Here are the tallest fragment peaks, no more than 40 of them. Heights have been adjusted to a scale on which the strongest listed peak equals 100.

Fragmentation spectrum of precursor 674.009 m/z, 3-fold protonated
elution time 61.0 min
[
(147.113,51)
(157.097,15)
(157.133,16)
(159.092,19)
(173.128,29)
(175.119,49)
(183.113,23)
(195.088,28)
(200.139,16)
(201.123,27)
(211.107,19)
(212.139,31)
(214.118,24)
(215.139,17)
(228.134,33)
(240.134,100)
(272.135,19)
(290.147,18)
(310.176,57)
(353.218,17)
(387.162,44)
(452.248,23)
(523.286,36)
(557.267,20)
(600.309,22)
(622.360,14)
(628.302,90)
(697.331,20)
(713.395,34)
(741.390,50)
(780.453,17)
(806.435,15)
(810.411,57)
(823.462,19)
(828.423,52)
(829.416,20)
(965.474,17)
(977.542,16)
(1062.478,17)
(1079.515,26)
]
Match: DRN[Deamidated]GLALSLNDNNVNVYK
Assignment confidence: 98%
Mods: deamidation on N3 | Monoisotopic mass: 2019.0021 Da | Matched intensity: 62% | Bonds covered: 12 of 17 | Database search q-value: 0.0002 | Source protein: Actin-related protein 2/3 complex subunit (DPMN_024500, A0A9D4RBN6) | Location: 20-37
Assignments: 147.113: y1 | 173.128: LS-CO internal | 183.113: LS-H2O internal | 200.139: LN-CO internal | 201.123: LS internal | 214.118: NV internal | 228.134: LN internal | 272.135: b2 | 310.176: y2 | 387.162: b3 | 523.286: y4 | 557.267: b5 | 600.309: a6 | 622.360: y5 | 628.302: b6 | 713.395: a7 | 741.390: b7 | 810.411: b8-H2O | 828.423: b8 | 965.474: y8 | 1062.478: y9-NH3 | 1079.515: y9

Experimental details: The sample comes from Dreissena polymorpha. The digest was prepared with trypsin. MS instrument: Q Exactive HF.